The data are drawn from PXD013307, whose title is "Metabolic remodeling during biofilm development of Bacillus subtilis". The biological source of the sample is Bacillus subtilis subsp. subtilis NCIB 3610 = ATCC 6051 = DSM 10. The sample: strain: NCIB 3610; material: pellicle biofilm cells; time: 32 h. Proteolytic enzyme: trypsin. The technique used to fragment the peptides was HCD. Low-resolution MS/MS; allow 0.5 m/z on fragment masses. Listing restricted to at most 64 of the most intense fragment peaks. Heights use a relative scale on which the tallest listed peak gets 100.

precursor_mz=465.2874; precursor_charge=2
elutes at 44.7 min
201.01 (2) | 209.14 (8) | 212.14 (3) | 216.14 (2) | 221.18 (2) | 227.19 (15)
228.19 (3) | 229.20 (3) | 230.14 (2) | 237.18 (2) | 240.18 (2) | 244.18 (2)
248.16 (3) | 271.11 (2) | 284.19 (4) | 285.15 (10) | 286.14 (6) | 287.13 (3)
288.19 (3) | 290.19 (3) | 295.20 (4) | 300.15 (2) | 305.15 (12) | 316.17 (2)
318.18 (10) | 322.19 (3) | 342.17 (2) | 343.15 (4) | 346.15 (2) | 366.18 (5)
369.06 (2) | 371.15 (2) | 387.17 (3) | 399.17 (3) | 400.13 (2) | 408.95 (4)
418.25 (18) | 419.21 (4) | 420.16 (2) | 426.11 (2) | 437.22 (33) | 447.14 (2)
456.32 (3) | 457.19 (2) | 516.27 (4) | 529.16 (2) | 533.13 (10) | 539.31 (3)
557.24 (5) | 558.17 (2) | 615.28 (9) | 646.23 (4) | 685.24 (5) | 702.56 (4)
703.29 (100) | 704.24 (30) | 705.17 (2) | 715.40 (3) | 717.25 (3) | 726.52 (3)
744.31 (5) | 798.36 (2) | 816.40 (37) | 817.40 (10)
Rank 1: ILGLDLGTK (firm)
Mods: none
Formula: C42H76N10O13
Error: +1.0 ppm
Explained intensity: 58%
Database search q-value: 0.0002
Protein: Putative pre-16S rRNA nuclease (yrrK, O34634)
Protein positions: 3-11
Stretches of unproven order: T8-K9
What each peak is:
y2+	248.16
y3+	305.15
y4+	418.25
y5+	533.13
y6+	646.23
y7+	703.29
y8+	816.40
b2+	227.19
b3+	284.19
y5-NH3+	516.27
y8-H2O+	798.36
b2-H2O+	209.14
y4+ isotope	419.21
y7+ isotope	704.24
y8+ isotope	817.40